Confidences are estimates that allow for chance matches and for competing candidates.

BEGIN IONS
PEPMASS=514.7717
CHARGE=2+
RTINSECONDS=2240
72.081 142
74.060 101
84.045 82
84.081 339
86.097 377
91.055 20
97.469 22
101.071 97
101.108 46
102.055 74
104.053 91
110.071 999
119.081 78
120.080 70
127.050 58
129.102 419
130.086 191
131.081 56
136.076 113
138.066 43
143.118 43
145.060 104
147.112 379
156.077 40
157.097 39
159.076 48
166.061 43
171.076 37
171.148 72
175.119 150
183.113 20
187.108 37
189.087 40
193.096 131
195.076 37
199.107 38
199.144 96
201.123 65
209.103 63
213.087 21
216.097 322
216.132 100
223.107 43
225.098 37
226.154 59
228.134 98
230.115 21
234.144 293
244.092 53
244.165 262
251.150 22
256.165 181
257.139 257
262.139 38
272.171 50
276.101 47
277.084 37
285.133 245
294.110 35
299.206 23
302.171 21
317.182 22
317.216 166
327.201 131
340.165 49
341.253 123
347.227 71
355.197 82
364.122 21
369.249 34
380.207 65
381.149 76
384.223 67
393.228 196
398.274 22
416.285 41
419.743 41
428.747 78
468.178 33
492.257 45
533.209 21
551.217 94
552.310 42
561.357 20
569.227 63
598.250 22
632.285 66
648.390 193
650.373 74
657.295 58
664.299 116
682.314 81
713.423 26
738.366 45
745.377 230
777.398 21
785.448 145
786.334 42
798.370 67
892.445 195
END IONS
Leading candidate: [Carbamidomethyl]-DAHSTLLSK (likely, 80%); or D[Carbamidomethyl]AHSTLLSK (unlikely, 5%)
Protein match: Protein NipSnap homolog 1 (Nipsnap1, O55125) | Position in protein: 57-65 | Species: Mus musculus
Fragment matches (best match):
* 74.060 = Imm-T
* 84.081 = Imm-K-NH3
* 86.097 = Imm-L/I
* 101.108 = Imm-K
* 110.071 = Imm-H
* 129.102 = y1-H2O
* 130.086 = y1-NH3
* 145.060 = a1
* 147.112 = y1
* 171.076 = internal ST-H2O
* 183.113 = internal LS-H2O
* 189.087 = internal ST
* 201.123 = internal LS
* 209.103 = internal AH
* 216.097 = a2
* 216.132 = y2-H2O
* 225.098 = internal HS
* 234.144 = y2
* 244.092 = b2
* 302.171 = internal STL
* 347.227 = y3
* 381.149 = b3
* 384.223 = y7-H2O++
* 393.228 = y7++
* 419.743 = y8-H2O++
* 428.747 = y8++
* 468.178 = b4
* 551.217 = b5-H2O
* 561.357 = y5
* 569.227 = b5
* 648.390 = y6
* 664.299 = b6-H2O
* 682.314 = b6
* 785.448 = y7

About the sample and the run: This sample is of Mus musculus origin. Enzyme used for proteolysis: trypsin. Instrument = Q Exactive Plus; fragmentation = HCD.